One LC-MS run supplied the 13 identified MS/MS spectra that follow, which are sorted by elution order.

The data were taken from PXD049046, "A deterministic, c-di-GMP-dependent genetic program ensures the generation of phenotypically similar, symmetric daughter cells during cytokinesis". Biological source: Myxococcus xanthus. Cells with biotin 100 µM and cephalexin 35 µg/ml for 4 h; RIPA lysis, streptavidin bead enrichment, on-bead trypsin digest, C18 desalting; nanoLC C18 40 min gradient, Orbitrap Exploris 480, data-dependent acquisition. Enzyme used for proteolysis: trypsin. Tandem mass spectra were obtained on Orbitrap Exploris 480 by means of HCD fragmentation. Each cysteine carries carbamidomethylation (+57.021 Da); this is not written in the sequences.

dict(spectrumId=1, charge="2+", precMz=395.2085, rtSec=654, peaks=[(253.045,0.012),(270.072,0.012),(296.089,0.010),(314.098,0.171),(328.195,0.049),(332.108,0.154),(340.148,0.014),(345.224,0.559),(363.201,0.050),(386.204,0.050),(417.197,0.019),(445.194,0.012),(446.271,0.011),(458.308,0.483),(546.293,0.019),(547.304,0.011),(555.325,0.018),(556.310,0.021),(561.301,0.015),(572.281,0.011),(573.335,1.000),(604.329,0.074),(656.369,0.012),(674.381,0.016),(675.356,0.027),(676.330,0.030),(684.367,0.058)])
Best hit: DTDIVAR
Confidence: 98%
Alternative assignments: none close
Matched intensity: 88% | Backbone bonds with an ion: 4 of 6 | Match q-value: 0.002 | Neutral mass: 788.402 Da
Fragment annotation: 573.34 y5 | 345.22 y3 | 458.31 y4 | 314.10 b3-H2O | 332.11 b3 | 386.20 parent-H2O²⁺ | 328.20 y3-NH3 | 556.31 y5-NH3 | 417.20 a4 | 555.33 y5-H2O | 674.38 y6 | 656.37 y6-H2O | 445.19 b4

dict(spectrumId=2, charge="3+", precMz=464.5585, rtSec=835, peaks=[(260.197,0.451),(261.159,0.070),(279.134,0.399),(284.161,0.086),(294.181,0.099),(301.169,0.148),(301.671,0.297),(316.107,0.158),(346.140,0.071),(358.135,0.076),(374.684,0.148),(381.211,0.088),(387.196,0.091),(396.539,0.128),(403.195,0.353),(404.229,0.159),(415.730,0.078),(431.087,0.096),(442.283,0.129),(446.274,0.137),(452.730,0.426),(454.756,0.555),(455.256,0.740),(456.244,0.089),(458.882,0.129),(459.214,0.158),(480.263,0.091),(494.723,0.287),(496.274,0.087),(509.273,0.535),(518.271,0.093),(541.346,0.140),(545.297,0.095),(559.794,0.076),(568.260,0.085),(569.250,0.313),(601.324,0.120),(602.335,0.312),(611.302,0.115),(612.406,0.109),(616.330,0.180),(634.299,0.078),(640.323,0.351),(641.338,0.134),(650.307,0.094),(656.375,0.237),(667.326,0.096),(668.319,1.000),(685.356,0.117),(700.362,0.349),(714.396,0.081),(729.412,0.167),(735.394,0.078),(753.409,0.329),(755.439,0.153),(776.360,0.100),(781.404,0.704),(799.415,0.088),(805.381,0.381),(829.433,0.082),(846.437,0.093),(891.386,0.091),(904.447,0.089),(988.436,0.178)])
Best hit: KGAFPDEEHSFK
Confidence: 90%
Alternative assignments: none close
Matched intensity: 12% | Backbone bonds with an ion: 7 of 11 | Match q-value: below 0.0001 | Neutral mass: 1390.654 Da
Fragment annotation: 494.72 y8²⁺ | 988.44 y8 | 404.23 b4 | 459.21 parent-NH3³⁺ 13C | 458.88 parent-NH3³⁺ | 776.36 y6 | 294.18 y2 | 518.27 y4 | 387.20 b4-NH3 | 891.39 y7 | 381.21 y3 | 568.26 y9²⁺

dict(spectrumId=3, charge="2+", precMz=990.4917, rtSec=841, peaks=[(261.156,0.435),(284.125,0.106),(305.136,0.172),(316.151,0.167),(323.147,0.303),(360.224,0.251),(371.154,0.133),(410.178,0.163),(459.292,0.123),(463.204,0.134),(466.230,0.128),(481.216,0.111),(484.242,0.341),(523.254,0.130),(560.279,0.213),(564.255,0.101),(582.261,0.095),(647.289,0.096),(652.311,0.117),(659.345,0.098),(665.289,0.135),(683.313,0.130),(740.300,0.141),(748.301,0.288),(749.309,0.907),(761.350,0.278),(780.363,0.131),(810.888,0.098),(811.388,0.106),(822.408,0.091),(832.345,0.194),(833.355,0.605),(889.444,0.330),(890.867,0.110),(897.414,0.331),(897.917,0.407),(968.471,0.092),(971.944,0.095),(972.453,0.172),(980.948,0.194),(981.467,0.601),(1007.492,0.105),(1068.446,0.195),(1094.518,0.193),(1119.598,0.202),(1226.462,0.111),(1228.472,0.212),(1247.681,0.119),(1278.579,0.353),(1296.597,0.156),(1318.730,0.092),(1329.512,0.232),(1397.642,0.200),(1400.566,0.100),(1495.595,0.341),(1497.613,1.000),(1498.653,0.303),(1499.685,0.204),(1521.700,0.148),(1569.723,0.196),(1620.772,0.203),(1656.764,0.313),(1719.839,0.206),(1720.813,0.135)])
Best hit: TTGTGDEAKTETSLEVVNK
Confidence: 90%
Alternative assignments: none close
Matched intensity: 23% | Backbone bonds with an ion: 7 of 18 | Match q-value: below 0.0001 | Neutral mass: 1978.969 Da
Fragment annotation: 981.47 parent-H2O²⁺ | 261.16 y2 | 889.44 y17²⁺ | 761.35 b15²⁺ | 360.22 y3 | 1719.84 b17 | 1620.77 b16 | 1119.60 y10 | 1521.70 b15 | 459.29 y4 | 1247.68 y11 | 811.39 b16²⁺ 13C | 810.89 b16²⁺ | 1318.73 y12
Likely interfering peptide: ISDPAPATCGACGAEGSMTK (2+, m/z 990.92): 316.15 b3 | 484.24 b5 | 523.25 y5 | 780.36 y8 | 1068.45 y11 | 1228.47 y12 | 1400.57 y14 | 1497.61 y15

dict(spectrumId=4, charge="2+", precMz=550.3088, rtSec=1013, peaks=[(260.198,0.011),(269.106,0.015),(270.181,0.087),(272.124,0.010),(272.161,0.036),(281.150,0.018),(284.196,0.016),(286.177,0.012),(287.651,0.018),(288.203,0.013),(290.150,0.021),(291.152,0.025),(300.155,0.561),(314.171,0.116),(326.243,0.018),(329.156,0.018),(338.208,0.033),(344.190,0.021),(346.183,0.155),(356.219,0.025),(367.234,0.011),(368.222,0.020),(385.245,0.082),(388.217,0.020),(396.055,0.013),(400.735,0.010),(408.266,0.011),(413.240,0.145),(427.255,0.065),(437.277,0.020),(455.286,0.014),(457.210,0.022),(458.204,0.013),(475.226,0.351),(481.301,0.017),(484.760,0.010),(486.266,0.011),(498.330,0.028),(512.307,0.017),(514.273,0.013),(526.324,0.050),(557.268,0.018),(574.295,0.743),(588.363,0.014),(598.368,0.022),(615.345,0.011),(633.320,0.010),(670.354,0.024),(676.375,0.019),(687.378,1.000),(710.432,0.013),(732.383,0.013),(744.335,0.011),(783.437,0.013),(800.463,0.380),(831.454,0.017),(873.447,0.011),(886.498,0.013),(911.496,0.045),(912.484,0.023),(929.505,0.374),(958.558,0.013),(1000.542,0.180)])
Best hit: VAEILVENGR
Confidence: 90%
Alternative assignments: none close
Matched intensity: 89% | Backbone bonds with an ion: 7 of 9 | Neutral mass: 1098.603 Da
Fragment annotation: 687.38 y6 | 574.30 y5 | 300.16 b3 | 800.46 y7 | 929.51 y8 | 475.23 y4 | 1000.54 y9 | 346.18 y3 | 413.24 b4 | 314.17 internal AEI | 385.25 a4 | 427.26 internal AEIL | 526.32 b5 | 911.50 y8-H2O | 272.16 a3 | 338.21 internal EIL-H2O | 498.33 a5 | 356.22 internal EIL | 670.35 y6-NH3 | 912.48 y8-NH3 | 344.19 y6²⁺ | 287.65 y5²⁺ | 329.16 y3-NH3 | 326.24 internal ILV | 557.27 y5-NH3 | 455.29 internal EILV | 458.20 y4-NH3 | 783.44 y7-NH3 | 400.74 y7²⁺

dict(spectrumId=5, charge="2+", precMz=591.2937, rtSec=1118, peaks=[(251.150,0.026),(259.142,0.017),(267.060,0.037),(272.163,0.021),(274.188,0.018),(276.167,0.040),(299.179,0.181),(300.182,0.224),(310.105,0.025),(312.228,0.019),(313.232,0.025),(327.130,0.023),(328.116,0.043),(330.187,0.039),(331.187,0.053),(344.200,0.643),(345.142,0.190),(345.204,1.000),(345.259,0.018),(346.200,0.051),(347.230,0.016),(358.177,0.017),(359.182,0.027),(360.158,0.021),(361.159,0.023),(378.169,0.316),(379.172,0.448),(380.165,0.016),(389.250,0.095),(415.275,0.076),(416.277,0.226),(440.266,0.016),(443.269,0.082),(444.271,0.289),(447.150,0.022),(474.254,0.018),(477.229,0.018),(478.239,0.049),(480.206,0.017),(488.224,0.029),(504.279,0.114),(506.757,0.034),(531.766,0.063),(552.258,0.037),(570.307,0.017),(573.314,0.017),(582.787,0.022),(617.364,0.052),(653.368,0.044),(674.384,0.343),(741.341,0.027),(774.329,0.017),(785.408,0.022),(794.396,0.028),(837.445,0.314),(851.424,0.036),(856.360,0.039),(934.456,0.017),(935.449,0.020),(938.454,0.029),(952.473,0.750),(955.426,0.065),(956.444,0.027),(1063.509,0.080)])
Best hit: TQDYGLDITR
Confidence: 99%
Alternative assignments: none close
Matched intensity: 36% | Backbone bonds with an ion: 7 of 9 | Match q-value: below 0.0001 | Neutral mass: 1180.573 Da
Fragment annotation: 952.47 y8 | 674.38 y6 | 837.45 y7 | 300.18 y5-H2O²⁺ | 345.14 b3 | 504.28 y4 | 389.25 y3 | 1063.51 y9-NH3 | 531.77 y9-H2O²⁺ | 617.36 y5 | 328.12 b3-NH3 | 276.17 y2 | 327.13 b3-H2O | 582.79 parent-NH3²⁺ | 935.45 y8-NH3 | 259.14 y2-NH3 | 934.46 y8-H2O

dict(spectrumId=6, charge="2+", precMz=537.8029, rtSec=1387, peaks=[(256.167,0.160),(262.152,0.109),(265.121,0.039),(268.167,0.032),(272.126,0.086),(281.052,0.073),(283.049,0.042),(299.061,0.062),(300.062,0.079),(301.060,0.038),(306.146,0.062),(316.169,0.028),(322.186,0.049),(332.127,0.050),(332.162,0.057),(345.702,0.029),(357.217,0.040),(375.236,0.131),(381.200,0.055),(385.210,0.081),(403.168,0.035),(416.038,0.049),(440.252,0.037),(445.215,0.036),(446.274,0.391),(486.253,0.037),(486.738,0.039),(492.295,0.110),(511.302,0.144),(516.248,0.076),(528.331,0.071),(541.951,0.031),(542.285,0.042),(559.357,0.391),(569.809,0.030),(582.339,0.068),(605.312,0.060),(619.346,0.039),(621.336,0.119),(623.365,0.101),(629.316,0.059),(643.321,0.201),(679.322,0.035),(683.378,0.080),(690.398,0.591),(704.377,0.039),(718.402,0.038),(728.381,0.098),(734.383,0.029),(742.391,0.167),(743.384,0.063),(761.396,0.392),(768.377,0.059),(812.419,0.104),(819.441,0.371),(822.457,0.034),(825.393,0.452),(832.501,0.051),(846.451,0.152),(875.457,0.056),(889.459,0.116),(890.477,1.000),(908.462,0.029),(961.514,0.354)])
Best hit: LAAEMLAISR
Confidence: 99%
Alternative assignments: none close
Matched intensity: 50% | Backbone bonds with an ion: 8 of 9 | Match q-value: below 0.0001 | Neutral mass: 1073.591 Da
Fragment annotation: 890.48 y8 | 690.40 y6 | 446.27 y4 | 559.36 y5 | 819.44 y7 | 961.51 y9 | 256.17 b3 | 375.24 y3 | 262.15 y2 | 272.13 internal AAE | 385.21 b4 | 516.25 b5 | 332.13 internal AEM | 445.22 internal AEML | 403.17 internal AAEM | 345.70 y6²⁺ | 316.17 internal MLA
Likely interfering peptide: TFGM(+15.99)EGLFR (2+, m/z 537.26): 306.15 b3 | 322.19 y2 | 492.30 y4 | 621.34 y5 | 768.38 y6 | 825.39 y7

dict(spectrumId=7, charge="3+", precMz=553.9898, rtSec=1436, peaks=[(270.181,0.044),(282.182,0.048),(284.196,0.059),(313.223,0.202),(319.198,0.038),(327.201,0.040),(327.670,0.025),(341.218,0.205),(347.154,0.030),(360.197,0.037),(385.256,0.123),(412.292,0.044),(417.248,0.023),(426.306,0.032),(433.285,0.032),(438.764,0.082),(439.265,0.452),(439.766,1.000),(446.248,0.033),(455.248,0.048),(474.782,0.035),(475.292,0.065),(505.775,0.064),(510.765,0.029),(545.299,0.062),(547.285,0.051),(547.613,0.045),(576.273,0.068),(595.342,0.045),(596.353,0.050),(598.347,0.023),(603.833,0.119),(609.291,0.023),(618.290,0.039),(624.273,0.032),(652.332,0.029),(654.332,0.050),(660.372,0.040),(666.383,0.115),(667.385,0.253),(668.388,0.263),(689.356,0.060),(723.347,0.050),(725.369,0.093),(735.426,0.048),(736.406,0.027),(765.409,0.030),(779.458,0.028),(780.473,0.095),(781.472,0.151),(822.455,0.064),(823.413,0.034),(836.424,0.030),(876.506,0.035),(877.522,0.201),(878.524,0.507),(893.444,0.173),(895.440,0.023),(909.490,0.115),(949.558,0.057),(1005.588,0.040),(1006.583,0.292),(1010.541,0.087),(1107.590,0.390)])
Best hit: IGGILVPTSSGGHVPLR
Confidence: 99%
Alternative assignments: none close
Matched intensity: 25% | Backbone bonds with an ion: 8 of 16 | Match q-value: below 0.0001 | Neutral mass: 1658.948 Da
Fragment annotation: 1107.59 y11 | 341.22 b4 | 313.22 a4 | 385.26 y3 | 603.83 y12²⁺ | 909.49 y9 | 1010.54 y10 | 822.46 y8 | 505.78 y10²⁺ | 545.30 y11-H2O²⁺ | 284.20 internal GIL | 455.25 y9²⁺ | 735.43 y7 | 660.37 y13²⁺ | 446.25 y9-H2O²⁺

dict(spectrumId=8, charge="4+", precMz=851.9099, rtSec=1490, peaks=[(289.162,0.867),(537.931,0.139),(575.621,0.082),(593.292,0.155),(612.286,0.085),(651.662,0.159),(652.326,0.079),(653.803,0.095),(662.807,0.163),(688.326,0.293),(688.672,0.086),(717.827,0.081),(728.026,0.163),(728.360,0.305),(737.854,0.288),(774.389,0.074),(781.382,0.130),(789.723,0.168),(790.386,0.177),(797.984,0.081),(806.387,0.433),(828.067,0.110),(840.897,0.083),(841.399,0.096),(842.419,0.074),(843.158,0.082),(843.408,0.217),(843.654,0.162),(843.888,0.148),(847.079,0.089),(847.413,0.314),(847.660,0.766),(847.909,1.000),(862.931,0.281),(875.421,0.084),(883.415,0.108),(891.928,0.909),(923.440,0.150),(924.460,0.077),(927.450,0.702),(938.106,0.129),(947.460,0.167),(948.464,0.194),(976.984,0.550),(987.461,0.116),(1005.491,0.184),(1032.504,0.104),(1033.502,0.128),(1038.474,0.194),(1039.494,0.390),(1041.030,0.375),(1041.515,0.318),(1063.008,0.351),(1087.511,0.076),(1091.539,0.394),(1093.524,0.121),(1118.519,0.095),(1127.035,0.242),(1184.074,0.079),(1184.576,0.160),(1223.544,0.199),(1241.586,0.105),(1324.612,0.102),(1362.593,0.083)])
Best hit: KSETFSTAADGQTQVEIHVLQGEREMAGDNR
Confidence: 90%
Alternative assignments: none close
Matched intensity: 69% | Backbone bonds with an ion: 13 of 30 | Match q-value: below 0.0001 | Neutral mass: 3403.610 Da
Fragment annotation: 847.91 parent-NH3⁴⁺ 13C | 289.16 y2 | 847.66 parent-NH3⁴⁺ | 927.45 y16²⁺ | 976.98 y17²⁺ | 806.39 y14²⁺ | 1091.54 y19²⁺ | 1039.49 b29³⁺ | 1041.03 y18²⁺ | 847.41 parent-H2O⁴⁺ | 728.36 y19³⁺ 13C | 688.33 y12²⁺ | 737.85 y13²⁺ | 862.93 y15²⁺ | 1223.54 b12 | 1038.47 b10 | 789.72 y21³⁺ | 728.03 y19³⁺ | 662.81 b13²⁺ | 1184.58 y21²⁺ 13C | 651.66 y17³⁺ | 593.29 b5 | 923.44 b9 | 537.93 y14³⁺ | 781.38 b7 | 938.11 y26³⁺ | 828.07 y22³⁺ | 1241.59 y22²⁺ | 1032.50 y18-NH3²⁺ | 1324.61 b13 | 841.40 b16²⁺ 13C | 653.80 b13-H2O²⁺ | 612.29 b12²⁺ | 875.42 y24³⁺ | 840.90 b16²⁺ | 575.62 y15³⁺ | 717.83 b14-H2O²⁺ | 1184.07 y21²⁺

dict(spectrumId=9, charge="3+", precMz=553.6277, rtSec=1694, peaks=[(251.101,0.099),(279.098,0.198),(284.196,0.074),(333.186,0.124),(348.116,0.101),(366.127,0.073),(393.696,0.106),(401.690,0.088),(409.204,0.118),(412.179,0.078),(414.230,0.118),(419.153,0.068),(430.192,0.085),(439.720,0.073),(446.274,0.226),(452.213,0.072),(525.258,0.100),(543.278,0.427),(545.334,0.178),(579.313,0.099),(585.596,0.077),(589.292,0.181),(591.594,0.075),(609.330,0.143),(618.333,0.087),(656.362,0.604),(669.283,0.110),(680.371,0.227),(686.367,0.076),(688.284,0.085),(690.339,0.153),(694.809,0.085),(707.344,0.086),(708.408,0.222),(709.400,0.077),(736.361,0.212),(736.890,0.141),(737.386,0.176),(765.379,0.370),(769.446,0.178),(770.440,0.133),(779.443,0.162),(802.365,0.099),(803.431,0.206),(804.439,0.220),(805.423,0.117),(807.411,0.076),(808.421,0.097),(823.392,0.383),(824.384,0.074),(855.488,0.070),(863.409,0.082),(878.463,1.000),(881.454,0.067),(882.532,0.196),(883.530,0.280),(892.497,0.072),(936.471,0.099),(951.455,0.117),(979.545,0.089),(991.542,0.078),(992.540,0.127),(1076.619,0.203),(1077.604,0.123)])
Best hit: WTASHPSIVASSLFR
Confidence: 90%
Alternative assignments: none close
Matched intensity: 12% | Backbone bonds with an ion: 7 of 14 | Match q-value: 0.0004 | Neutral mass: 1657.861 Da
Fragment annotation: 680.37 y6 | 1076.62 y10 | 737.39 y14²⁺ 13C | 779.44 y7 | 609.33 y5 | 736.89 y14²⁺ | 979.55 y9 | 686.37 y13²⁺
Likely interfering peptide: GLLSFGDEIR (2+, m/z 553.80): 284.20 b3 | 589.29 y5 | 690.34 b7 | 736.36 y6 | 823.39 y7 | 936.47 y8

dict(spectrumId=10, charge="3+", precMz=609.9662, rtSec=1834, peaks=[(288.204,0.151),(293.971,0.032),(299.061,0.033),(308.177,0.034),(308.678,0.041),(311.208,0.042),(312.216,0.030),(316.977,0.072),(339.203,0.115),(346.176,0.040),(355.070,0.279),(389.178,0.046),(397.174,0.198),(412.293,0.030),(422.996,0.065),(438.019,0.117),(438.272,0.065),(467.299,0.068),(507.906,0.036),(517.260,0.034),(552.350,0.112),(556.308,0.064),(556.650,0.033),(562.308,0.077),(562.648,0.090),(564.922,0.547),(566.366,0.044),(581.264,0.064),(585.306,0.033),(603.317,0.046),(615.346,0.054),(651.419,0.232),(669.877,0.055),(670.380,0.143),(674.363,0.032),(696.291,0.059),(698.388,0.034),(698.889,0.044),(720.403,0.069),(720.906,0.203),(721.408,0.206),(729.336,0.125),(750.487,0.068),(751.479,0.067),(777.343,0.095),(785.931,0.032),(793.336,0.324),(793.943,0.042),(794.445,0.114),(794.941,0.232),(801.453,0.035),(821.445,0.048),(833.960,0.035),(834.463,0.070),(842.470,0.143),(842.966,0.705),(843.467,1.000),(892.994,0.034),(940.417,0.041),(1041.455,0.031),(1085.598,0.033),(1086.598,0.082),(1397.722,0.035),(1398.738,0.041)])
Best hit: ITMSLGIATFPDSAM(+15.99)EK
Confidence: 90%
Alternative assignments: none close
Matched intensity: 13% | Backbone bonds with an ion: 7 of 16 | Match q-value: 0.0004 | Neutral mass: 1826.877 Da
Fragment annotation: 793.34 y7 | 397.17 y7²⁺ | 581.26 y5 | 696.29 y6 | 603.32 b6 | 940.42 y8 | 346.18 b3 | 517.26 y5-CH4SO | 698.39 b7-H2O | 585.31 b6-H2O | 1041.46 y9
Likely interfering peptide: ALKPAAVVPFTPRPPLYPTELR (4+, m/z 609.10): 288.20 y2 | 552.35 b6 | 615.35 y5 | 651.42 b7 | 750.49 b8 | 1085.60 y9

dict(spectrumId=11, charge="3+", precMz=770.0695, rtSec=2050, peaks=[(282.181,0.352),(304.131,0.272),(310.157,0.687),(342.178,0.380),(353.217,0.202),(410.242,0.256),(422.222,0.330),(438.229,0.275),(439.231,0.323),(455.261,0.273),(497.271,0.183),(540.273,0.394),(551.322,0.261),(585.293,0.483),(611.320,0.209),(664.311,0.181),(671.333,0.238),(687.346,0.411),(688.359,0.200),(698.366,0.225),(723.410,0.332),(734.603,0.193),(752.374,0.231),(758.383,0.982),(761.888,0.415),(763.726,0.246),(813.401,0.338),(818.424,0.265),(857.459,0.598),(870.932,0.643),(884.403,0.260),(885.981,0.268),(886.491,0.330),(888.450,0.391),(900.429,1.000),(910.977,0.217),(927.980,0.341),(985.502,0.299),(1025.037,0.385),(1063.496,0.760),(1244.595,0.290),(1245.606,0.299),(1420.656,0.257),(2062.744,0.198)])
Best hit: GGINILPALSQDGSQVAFTTYR
Confidence: 90%
Alternative assignments: none close
Matched intensity: 38% | Backbone bonds with an ion: 10 of 21 | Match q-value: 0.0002 | Neutral mass: 2307.187 Da
Fragment annotation: 758.38 y6 | 870.93 y16²⁺ | 857.46 y7 | 687.35 y5 | 540.27 y4 | 342.18 b4 | 282.18 internal LPA | 813.40 y15-H2O²⁺ | 439.23 y3 | 1245.61 y11 13C | 985.50 y8 | 1244.60 y11 | 455.26 b5 | 551.32 b6-NH3 | 497.27 internal PALSQ

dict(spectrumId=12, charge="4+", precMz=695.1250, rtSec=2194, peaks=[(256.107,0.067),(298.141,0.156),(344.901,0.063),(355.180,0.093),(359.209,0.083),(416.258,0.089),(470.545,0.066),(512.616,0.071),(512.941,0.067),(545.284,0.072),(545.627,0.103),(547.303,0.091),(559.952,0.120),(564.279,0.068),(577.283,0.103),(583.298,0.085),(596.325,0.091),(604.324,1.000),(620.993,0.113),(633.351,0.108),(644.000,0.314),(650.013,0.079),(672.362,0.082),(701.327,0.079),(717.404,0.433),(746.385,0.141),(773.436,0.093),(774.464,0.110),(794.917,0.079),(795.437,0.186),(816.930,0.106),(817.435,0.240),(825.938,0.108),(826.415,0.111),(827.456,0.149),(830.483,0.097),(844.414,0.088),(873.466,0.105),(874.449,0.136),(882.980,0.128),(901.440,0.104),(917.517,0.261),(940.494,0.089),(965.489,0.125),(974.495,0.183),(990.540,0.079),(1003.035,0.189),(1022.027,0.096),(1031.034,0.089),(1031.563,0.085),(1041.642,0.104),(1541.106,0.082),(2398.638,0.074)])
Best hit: APEPPPALPPEREHASALSLLGMLQR
Confidence: 90%
Alternative assignments: none close
Matched intensity: 48% | Backbone bonds with an ion: 9 of 25 | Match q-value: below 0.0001 | Neutral mass: 2776.471 Da
Fragment annotation: 604.32 y5 | 717.40 y6 | 917.52 y8 | 1003.04 y18²⁺ | 974.50 b19²⁺ | 298.14 b3 | 827.46 y23³⁺ | 874.45 b17²⁺ | 965.49 b19-H2O²⁺ | 620.99 b18³⁺ | 830.48 y7 | 1022.03 b20-H2O²⁺ | 547.30 y4 | 1031.03 b20²⁺ | 416.26 y3 | 583.30 b17³⁺ | 359.21 y6²⁺ | 650.01 b19³⁺

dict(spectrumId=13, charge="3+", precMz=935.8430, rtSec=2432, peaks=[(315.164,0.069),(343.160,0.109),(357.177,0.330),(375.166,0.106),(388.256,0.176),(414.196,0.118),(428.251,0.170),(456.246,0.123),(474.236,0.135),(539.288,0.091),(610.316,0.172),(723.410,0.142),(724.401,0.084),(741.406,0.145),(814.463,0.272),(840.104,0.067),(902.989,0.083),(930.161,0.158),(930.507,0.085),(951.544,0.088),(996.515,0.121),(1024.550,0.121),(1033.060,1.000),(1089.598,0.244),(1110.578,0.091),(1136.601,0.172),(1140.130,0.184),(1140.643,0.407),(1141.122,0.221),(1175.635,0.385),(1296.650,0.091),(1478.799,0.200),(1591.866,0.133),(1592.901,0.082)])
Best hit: LGADVATLPYNVITQLANHPLTDAGIK
Confidence: 90%
Alternative assignments: none close
Matched intensity: 77% | Backbone bonds with an ion: 12 of 26 | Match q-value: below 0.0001 | Neutral mass: 2804.507 Da
Fragment annotation: 1033.06 y19²⁺ | 1175.64 y22²⁺ | 357.18 b4 | 814.46 y8 | 1089.60 y20²⁺ | 1478.80 y14 | 1140.13 y21²⁺ | 388.26 y4 | 610.32 b7-H2O | 1136.60 y11 | 428.25 a5 | 930.16 parent-NH3³⁺ | 741.41 b8 | 723.41 b8-H2O | 474.24 internal PYNV | 1591.87 y15 | 456.25 b5 | 1024.55 y19-NH3²⁺ | 996.52 b19²⁺ | 343.16 internal GADV | 375.17 internal PYN | 951.54 y9 | 902.99 y17²⁺